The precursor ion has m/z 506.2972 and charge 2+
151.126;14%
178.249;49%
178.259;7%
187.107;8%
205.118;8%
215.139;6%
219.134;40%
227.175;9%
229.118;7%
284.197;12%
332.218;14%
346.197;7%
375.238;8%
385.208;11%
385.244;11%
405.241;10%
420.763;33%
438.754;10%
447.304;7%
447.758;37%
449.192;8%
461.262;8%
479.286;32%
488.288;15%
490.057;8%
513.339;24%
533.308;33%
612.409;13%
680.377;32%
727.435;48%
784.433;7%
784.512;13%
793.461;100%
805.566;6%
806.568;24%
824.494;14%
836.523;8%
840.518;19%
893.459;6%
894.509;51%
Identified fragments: {"y2 +TV": 219.134, "y3 +I": 332.218, "y4 +F": 479.286, "b3 +KVF": 375.238, "b5 +SA": 533.308, "b6 +F": 680.377, "b7 +I": 793.461, "b8 +T": 894.509, "b8^2": 447.758, "b8-H2O^2": 438.754, "int(IT)": 215.139}
Peptide: KVFSAFITV
Match probability: 99%
Other contenders: none in contention
Modifications: none
Formula: C50H78N10O12
Precursor mass error: -0.2 ppm
Backbone bonds with an ion: 5 of 8
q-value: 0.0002
Protein match: Nucleoporin NUP188 (NUP188, Q5SRE5)
Residues: 1205-1213
Protein's organism: Homo sapiens
Observed mass: 1010.580 Da

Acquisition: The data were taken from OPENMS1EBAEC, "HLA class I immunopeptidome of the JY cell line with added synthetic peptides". Organism of origin: Homo sapiens. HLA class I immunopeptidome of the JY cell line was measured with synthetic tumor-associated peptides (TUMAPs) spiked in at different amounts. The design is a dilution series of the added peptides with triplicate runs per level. Sample details: strain: JY cell line. Enzyme: none (no digestion step). Fragmentation = CID.